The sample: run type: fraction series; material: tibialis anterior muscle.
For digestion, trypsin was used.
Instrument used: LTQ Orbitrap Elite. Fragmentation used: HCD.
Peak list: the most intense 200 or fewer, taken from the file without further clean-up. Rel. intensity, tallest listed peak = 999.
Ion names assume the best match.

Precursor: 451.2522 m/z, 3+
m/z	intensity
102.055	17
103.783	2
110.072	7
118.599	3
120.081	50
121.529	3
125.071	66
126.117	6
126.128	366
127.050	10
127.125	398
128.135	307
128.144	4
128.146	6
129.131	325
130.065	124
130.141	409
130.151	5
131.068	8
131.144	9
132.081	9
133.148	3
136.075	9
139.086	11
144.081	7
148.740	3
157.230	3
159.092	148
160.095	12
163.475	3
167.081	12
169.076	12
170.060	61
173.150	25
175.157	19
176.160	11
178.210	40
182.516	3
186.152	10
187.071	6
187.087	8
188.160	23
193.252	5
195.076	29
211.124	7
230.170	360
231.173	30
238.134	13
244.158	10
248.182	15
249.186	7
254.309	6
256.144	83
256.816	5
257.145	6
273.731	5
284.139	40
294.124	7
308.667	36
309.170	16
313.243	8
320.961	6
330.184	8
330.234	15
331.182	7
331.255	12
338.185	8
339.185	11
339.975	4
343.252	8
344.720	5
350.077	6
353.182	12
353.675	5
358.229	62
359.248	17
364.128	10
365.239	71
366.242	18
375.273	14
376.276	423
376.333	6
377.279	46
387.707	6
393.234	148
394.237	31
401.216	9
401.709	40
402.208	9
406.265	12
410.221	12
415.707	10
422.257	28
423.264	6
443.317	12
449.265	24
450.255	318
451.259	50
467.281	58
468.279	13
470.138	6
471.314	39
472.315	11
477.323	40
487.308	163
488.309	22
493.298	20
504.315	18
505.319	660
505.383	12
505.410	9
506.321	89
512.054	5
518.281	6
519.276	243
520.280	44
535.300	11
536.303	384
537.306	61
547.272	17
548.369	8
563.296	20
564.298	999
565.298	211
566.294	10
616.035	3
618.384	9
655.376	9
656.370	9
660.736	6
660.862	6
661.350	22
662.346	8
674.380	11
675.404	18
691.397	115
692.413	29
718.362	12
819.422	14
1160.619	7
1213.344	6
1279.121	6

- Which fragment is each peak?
    376.276 y1 +K[TMT6plex]
  505.319 y2 +E
  691.397 y3 +W
  393.234 b1 +[TMT6plex]-Y
  564.298 b3 +GN
  661.350 b4 +P
  359.248 y1-NH3
  487.308 y2-H2O
  244.158 y2-H2O^2+
  547.272 b3-NH3
  365.239 a1
  422.257 a2
  536.303 a3
  256.144 int PW-CO
  284.139 int PW
  102.055 immonium E
  136.075 immonium Y
  159.092 immonium W
  230.170 whole tag
  126.117 reporter ion
  126.128 reporter ion
  127.125 reporter ion
  128.135 reporter ion
  129.131 reporter ion
  130.141 reporter ion
  131.144 reporter ion
  160.095 immonium W M+1
  231.173 whole tag M+1
  366.242 a1 M+1
  377.279 y1 M+1
  394.237 b1 M+1
  423.264 a2 M+1
  488.309 y2-H2O M+1
  506.321 y2 M+1
  537.306 a3 M+1
  565.298 b3 M+1

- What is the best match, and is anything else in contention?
  1. [TMT6plex]-YGNPWEK[TMT6plex]	high

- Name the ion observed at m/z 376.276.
  That's y1 at m/z 376.276, in other words the last residue (K), charge 1+.

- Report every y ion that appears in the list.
  y1, y2 and y3.

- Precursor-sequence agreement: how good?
  Computed m/z 451.2519, giving +0.7 ppm error.

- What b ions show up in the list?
  b1, b3 and b4.